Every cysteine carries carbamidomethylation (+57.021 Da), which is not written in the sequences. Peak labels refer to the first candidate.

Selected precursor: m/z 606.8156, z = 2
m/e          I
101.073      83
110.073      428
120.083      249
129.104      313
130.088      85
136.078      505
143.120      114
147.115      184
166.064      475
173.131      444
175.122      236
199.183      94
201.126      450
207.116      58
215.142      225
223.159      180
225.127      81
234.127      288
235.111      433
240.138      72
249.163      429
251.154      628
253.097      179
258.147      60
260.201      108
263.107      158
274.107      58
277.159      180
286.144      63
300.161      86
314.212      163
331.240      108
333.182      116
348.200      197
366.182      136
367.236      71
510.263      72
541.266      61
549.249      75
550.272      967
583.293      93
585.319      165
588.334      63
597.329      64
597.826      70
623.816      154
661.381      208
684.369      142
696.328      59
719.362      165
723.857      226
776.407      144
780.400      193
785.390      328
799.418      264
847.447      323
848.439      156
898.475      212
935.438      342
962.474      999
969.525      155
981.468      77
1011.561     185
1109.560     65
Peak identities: 110.073 = Imm-H | 175.122 = y1 | 223.159 = a2 | 251.154 = b2 | 366.182 = b3 | 541.266 = y9-H2O++ | 550.272 = y9++ | 661.381 = y5 | 776.407 = y6 | 847.447 = y7 | 962.474 = y8
Possible identities: {"IHDADLMLER": "99%"}
Modifications: none
Calculated monoisotopic mass: 1211.5969 Da
Bonds covered: 6 of 9
Probable second peptide in the scan: ELGIDVSSHVR, charge 2, m/z 606.33; its peaks: 300.161 = b3 | 585.319 = y5 | 799.418 = y7 | 969.525 = y9

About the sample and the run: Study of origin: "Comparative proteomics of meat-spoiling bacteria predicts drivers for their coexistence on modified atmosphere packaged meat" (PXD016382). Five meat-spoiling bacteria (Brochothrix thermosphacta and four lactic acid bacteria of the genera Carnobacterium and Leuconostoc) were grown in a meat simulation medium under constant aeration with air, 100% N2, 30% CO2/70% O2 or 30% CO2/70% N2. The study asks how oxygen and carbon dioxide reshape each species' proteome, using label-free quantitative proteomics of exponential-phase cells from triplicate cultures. Sample details: material: bacterial cells; medium: meat simulation medium; time: exponential growth phase. Enzyme: trypsin. These are HCD spectra acquired on Q Exactive HF-X.